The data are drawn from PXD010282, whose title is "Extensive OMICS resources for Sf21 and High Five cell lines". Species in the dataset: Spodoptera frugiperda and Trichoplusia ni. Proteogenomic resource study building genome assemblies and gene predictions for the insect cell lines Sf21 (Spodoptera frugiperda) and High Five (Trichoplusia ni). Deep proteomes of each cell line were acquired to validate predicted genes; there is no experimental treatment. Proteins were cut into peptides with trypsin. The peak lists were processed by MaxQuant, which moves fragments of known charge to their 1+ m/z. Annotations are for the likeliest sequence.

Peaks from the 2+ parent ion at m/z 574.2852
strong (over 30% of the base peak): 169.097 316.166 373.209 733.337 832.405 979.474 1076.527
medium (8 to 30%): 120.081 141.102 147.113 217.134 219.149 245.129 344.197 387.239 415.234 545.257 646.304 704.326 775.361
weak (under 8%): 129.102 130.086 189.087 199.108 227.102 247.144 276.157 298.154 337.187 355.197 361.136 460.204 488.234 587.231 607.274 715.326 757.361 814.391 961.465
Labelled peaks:
* 120.081 = imm F
* 129.102 = y1-H2O
* 130.086 = y1-NH3
* 141.102 = a2
* 147.113 = y1
* 169.097 = b2
* 189.087 = int(ST)
* 199.108 = int(PE-CO)
* 217.134 = int(PF-CO)
* 219.149 = int(FV-CO)
* 227.102 = int(PE)
* 245.129 = int(PF)
* 247.144 = int(FV)
* 276.157 = y2
* 298.154 = b3-H2O
* 316.166 = b3
* 344.197 = int(PFV)
* 355.197 = y3-H2O
* 361.136 = int(STGD)
* 373.209 = y3
* 387.239 = a4
* 415.234 = b4
* 488.234 = y4
* 545.257 = y5
* 646.304 = y6
* 715.326 = y7-H2O
* 733.337 = y7
* 775.361 = b8
* 814.391 = y8-H2O
* 832.405 = y8
* 961.465 = y9-H2O
* 979.474 = y9
* 1076.527 = y10
Best hit: APFVSTGDPEK [0.99]
Modified residues: none
Chemical formula: C51H78N12O18
Monoisotopic mass: 1146.5557 Da
Mass error: +0.1 ppm
Matched intensity: 97%
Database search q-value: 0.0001
Protein: Eukaryotic translation initiation factor 2A (LOC113492764, A0A7E5VD70)
Location: 508-518
Residues whose order the peaks leave open: none